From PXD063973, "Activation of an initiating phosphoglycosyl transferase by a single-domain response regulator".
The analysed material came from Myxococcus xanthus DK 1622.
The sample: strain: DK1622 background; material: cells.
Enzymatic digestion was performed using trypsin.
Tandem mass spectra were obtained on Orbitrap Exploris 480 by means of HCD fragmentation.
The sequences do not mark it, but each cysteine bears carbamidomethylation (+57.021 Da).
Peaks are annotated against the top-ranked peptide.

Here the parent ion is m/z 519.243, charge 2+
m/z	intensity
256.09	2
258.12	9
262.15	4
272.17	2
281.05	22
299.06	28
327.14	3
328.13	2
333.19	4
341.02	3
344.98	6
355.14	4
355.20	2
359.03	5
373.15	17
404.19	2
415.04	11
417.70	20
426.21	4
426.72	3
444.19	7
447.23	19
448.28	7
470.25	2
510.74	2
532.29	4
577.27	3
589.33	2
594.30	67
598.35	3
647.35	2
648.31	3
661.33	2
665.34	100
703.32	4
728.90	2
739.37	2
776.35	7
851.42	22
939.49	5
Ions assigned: {"y2": 262.15, "y4": 447.23, "y5": 594.30, "y6": 665.34, "y7": 851.42, "y7++": 426.21, "b3": 373.15, "b4": 444.19, "y5-NH3": 577.27, "y6-NH3": 648.31, "y7-NH3++": 417.70, "b3-H2O": 355.14, "internal AW": 258.12, "internal AFNA": 404.19}
Candidates, best first:
1. DAWAFNASR (high)
Formula: C46H64N14O14; Bonds covered: 5 of 8; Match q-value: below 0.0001; Protein: Restriction/modification enzyme (MXAN_1808, Q1DBB9); Protein positions: 1253-1261; Species: Myxococcus xanthus; Measured neutral mass: 1036.471 Da; Order not fixed by the main ion series: D1-A2, N6-A7, S8-R9